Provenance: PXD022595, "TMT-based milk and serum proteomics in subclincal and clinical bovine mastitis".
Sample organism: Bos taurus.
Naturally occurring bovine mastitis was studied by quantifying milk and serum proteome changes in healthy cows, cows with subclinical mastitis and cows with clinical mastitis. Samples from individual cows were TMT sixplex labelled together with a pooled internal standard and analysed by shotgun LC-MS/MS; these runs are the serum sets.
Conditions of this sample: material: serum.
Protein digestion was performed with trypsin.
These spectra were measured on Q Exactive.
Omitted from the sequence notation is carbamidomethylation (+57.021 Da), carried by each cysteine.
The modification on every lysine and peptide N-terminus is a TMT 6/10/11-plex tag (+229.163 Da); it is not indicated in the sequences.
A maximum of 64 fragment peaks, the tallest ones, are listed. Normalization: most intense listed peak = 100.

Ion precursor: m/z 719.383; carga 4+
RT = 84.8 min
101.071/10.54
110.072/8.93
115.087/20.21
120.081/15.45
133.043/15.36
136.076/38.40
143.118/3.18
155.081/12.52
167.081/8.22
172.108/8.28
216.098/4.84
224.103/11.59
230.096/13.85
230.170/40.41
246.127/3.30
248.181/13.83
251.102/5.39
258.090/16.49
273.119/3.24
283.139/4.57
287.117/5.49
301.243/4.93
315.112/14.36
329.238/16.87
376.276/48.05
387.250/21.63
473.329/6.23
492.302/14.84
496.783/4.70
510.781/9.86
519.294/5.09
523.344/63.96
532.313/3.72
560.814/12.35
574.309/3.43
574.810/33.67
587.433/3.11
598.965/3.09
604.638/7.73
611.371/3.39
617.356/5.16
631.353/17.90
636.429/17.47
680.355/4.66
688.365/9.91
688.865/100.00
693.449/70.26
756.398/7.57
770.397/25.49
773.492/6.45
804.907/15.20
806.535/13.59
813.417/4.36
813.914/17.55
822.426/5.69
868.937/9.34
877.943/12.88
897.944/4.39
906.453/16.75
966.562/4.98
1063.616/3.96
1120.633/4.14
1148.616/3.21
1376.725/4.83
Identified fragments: y1 +K 376.276, y2 +F 523.344, y3 +L 636.429, y4 +G 693.449, y5 +L 806.535, y6 +C 966.562, y7 +P 1063.616, y7^2+ 532.313, y8 +G 1120.633, b1 +K 587.433, b3 +AD 773.492, b3^2+ 387.250, b5^2+ +SC 510.781, b6 +Q 1148.616, b6^2+ 574.810, b7^2+ +L 631.353, b8 +D 1376.725, b8^2+ 688.865, b9^2+ +Y 770.397, b10^2+ +S 813.914, b11^2+ +Q 877.943, b12^2+ +G 906.453, b8-NH3^2+ 680.355, b10-H2O^2+ 804.907, b11-H2O^2+ 868.937, b12-NH3^2+ 897.944, internal GP 155.081, internal SQ 216.098, internal PC-CO 230.096, internal YS 251.102, internal PC 258.090, internal SQG 273.119, internal QGP 283.139, internal GPC 315.112, imm. Q 101.071, imm. F 120.081, imm. C(cam) 133.043, imm. Y 136.076, cleaved tag 230.170
Best match: KADSCQLDYSQGPCLGLFK, very strong
PTMs: only the fixed ones | Chemical formula: C118[13C]12H207N28[15N]3O37S2 | Monoisotopic mass: 2873.5024 Da | Bond coverage: 16 of 18 | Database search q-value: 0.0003 | Observed mass: 2873.503 Da